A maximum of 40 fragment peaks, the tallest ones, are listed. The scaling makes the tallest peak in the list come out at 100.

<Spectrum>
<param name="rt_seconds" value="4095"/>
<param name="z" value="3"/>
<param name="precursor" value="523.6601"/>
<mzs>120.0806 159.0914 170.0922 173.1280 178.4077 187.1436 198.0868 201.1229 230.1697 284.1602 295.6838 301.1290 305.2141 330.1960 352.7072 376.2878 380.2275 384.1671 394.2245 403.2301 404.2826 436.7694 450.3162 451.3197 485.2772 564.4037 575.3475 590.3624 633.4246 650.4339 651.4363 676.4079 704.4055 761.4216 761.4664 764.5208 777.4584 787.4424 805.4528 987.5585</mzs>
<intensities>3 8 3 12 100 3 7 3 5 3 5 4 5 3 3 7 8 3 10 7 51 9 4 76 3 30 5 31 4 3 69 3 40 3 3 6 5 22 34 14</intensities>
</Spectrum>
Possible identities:
* (tmtpro)-VWNTLSIK(tmtpro) (very high, 99%)
PTMs: a TMTpro tag on the N-terminus and a TMTpro tag on K8
Formula: C61[13C]14H123N13[15N]4O18
Calculated monoisotopic mass: 1567.9583 Da
Precursor mass error: +0.1 ppm
Bonds covered: 7 of 7
Species: Homo sapiens
Measured neutral mass: 1567.958 Da
Order taken from the database: none
Interpreted peaks:
451.32  y(1)
564.40  y(2)
651.44  y(3)
764.52  y(4)
404.28  b(1)
590.36  b(2)
704.41  b(3)
805.45  b(4)
633.42  y(3)-H2O
787.44  b(4)-H2O
987.56  b(6)-H2O
376.29  a(1)
676.41  a(3)
777.46  a(4)
173.13  int LS-CO
201.12  int LS
301.13  int WN
159.09  imm. W
305.21  cleaved tag

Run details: The sample was prepared from Homo sapiens. Proteins were digested with trypsin. Which instrument and fragmentation? Orbitrap Fusion Lumos and HCD.